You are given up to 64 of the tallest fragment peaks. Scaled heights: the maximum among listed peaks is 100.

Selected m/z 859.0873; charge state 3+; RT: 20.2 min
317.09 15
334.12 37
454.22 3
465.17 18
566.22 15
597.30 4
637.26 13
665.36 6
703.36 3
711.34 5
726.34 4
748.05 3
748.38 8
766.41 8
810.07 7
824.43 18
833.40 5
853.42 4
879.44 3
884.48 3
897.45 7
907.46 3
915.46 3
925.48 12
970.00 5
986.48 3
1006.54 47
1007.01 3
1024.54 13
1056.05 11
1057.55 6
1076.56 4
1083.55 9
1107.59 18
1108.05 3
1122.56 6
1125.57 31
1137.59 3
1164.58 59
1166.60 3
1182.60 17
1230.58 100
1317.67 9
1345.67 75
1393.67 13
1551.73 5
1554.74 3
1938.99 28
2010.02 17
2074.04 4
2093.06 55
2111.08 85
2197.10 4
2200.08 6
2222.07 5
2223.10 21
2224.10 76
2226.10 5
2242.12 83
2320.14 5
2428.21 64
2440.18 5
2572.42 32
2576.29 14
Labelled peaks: -
Likeliest peptide: none found
Precursor neutral mass: 2574.240 Da

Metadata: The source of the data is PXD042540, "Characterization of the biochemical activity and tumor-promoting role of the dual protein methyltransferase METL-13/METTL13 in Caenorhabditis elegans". The sample was sourced from Caenorhabditis elegans. Enzyme used for proteolysis: Glu-C.